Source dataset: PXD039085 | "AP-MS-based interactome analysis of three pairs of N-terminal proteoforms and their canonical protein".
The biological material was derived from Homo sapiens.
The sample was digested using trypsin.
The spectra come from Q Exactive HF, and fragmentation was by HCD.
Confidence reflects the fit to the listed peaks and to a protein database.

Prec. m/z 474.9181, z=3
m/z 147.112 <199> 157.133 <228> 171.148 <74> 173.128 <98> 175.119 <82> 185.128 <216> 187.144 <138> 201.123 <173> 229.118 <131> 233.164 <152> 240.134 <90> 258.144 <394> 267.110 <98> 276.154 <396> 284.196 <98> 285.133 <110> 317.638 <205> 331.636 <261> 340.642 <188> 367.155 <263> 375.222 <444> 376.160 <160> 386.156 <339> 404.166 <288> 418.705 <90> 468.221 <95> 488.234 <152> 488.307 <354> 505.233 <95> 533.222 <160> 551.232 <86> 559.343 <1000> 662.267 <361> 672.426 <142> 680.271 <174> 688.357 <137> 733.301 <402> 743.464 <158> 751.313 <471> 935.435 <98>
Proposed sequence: EHHFEAIALVEK
Certainty: 0.99
Theoretical neutral mass: 1421.7303 Da
Precursor mass error: +1.5 ppm
Matched intensity: 85%
Bonds covered: 10 of 11
Measured neutral mass: 1421.732 Da
Fragment matches:
* 147.11 = y1
* 157.13 = int AI-CO
* 185.13 = int AI
* 201.12 = int VE-CO
* 229.12 = int VE
* 258.14 = y2-H2O
* 267.11 = b2
* 276.15 = y2
* 284.20 = int ALV
* 285.13 = int HF
* 331.64 = b5-H2O 2+
* 340.64 = b5 2+
* 367.16 = b6-H2O 2+
* 375.22 = y3
* 376.16 = b6 2+
* 386.16 = b3-H2O
* 404.17 = b3
* 468.22 = b8 2+
* 488.31 = y4
* 533.22 = b4-H2O
* 551.23 = b4
* 559.34 = y5
* 662.27 = b5-H2O
* 672.43 = y6
* 680.27 = b5
* 733.30 = b6-H2O
* 743.46 = y7
* 751.31 = b6
* 935.44 = b8